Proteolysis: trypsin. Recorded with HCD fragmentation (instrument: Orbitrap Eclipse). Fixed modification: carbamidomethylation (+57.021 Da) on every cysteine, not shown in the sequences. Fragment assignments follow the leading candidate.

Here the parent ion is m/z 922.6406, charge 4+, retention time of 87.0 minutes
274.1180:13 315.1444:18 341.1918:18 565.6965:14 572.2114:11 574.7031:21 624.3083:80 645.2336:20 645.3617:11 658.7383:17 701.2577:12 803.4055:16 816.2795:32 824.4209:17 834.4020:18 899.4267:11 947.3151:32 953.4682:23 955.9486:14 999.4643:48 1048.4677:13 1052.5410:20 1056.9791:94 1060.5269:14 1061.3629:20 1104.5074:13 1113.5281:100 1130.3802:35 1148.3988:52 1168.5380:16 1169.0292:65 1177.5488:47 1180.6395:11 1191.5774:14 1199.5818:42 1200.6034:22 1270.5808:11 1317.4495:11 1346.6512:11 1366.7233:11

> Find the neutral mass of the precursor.
Neutral mass: 3686.533 Da; formula: (m/z − 1.00728) × 4.

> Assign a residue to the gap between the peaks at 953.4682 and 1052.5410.
The gap comes to 99.0728. The residue that fits is valine (V), residue mass 99.0684.

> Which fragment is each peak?
341.1918 [y(3)], 624.3083 [y(6)], 824.4209 [y(8)], 953.4682 [y(9)], 1052.5410 [y(10)], 1180.6395 [y(11)], 1366.7233 [y(12)], 834.4020 [y(15)²⁺], 955.9486 [y(17)²⁺], 999.4643 [y(18)²⁺], 1056.9791 [y(19)²⁺], 1113.5281 [y(20)²⁺], 1177.5488 [y(21)²⁺], 1270.5808 [y(22)²⁺], 572.2114 [b(5)], 701.2577 [b(6)], 816.2795 [b(7)], 947.3151 [b(8)], 1061.3629 [b(9)], 1148.3988 [b(10)], 1048.4677 [y(19)-NH3²⁺], 1104.5074 [y(20)-H2O²⁺], 1168.5380 [y(21)-H2O²⁺], 1169.0292 [y(21)-NH3²⁺], 1130.3802 [b(10)-H2O], 1317.4495 [b(11)-NH3], 274.1180 [int. SW], 315.1444 [int. WQ]

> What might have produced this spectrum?
NPCAEEDMNSWQIDSNEGDEWKVESLPGEHGK
Match confidence: 90%
Other possibilities: PNCAEEDMNSWQIDSNEGDEWKVESLPGEHGK, probability 5%

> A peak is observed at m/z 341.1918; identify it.
The annotation at m/z 341.1918 is y(3), which stands for the last 3 residues (HGK), charge 1+.

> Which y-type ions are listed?
y3, y6, y8, y9, y10, y11, y12, y15, y17, y18, y19, y20, y21 and y22.